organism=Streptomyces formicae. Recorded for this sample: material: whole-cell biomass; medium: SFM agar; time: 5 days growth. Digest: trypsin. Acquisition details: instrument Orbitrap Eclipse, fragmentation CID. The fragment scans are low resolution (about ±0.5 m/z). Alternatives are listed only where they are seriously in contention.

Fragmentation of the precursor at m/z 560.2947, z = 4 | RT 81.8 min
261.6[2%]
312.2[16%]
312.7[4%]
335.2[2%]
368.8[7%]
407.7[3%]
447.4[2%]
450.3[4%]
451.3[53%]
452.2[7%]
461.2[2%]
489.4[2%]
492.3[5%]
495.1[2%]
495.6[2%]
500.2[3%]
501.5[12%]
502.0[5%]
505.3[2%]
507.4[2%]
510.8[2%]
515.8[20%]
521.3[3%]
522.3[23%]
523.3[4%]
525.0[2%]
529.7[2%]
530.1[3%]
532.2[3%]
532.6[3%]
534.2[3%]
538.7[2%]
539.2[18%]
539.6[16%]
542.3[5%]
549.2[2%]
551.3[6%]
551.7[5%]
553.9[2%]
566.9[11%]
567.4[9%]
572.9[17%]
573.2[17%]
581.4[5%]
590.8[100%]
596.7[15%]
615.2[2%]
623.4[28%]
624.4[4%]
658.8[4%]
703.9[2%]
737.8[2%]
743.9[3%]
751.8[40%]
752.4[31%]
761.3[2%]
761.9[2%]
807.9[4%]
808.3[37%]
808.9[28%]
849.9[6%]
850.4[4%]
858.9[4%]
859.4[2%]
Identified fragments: 451.3: y1, 522.3: y2, 623.4: y3, 312.2: y3++, 572.9: b7++, 658.8: b9++, 751.8: b10++, 808.3: b11++, 858.9: b12++, 452.2: y1 isotope, 523.3: y2 isotope, 624.4: y3 isotope
Best candidate: (tmtpro)-AWHDGWSDGWITAK(tmtpro)
Probability: 99%
Formula: C92[13C]14H150N22[15N]4O27 | Calculated monoisotopic mass: 2237.1515 Da | Error: -0.8 ppm | Bond coverage: 6 of 13 | Source protein: phospholipase C (KY5_5660, A0A291QGJ5) | Location: 134-147